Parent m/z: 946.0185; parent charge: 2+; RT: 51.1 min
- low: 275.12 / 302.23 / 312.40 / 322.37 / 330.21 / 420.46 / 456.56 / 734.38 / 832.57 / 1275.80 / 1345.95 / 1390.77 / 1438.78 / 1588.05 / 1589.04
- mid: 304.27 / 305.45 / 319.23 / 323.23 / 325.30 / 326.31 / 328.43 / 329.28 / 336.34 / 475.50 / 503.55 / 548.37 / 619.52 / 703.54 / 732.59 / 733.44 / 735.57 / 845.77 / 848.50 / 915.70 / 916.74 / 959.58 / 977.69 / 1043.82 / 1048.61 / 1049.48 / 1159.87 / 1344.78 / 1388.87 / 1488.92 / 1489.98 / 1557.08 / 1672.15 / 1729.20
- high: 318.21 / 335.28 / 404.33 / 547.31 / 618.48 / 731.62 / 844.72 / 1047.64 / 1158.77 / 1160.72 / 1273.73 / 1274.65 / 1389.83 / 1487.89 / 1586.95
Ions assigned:
335.28  y2
547.31  y4
733.44  y6
848.50  y7
1047.64  y9
1160.72  y10
1273.73  y11
1388.87  y12
1487.89  y13
404.33  b1
503.55  b2
618.48  b3
731.62  b4
844.72  b5
915.70  b6
1043.82  b7
1158.77  b8
1344.78  b10
1557.08  b12
318.21  y2-NH3
959.58  y8-NH3
475.50  a2
703.54  a4
548.37  y4 isotope
619.52  b3 isotope
732.59  b4 isotope
734.38  y6 isotope
845.77  b5 isotope
916.74  b6 isotope
1048.61  y9 isotope
1159.87  b8 isotope
1274.65  y11 isotope
1345.95  b10 isotope
1488.92  y13 isotope
Likeliest peptide: [iTRAQ8plex]-VVDLLAQDADIVC[Carbamidomethyl]R (firm)
Modified residues: an iTRAQ 8-plex tag on the N-terminus and carbamidomethylation on C13; Theoretical neutral mass: 1890.0188 Da; Backbone bonds with an ion: 10 of 13; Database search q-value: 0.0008; Source protein: Adenylosuccinate synthetase isozyme 2 (Adss2, A6JGD7); Position in protein: 46-59; Residues whose order the peaks leave open: A9-D10, I11-V12, C13-R14

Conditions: The sample was prepared from Rattus rattus. Conditions of this sample: material: INS-1E insulinoma cells; strain: INS-1E. The enzyme used for digestion was trypsin. Which instrument and fragmentation? LTQ Orbitrap Velos and CID. Fragment masses are of low resolution, good to about 0.5 m/z.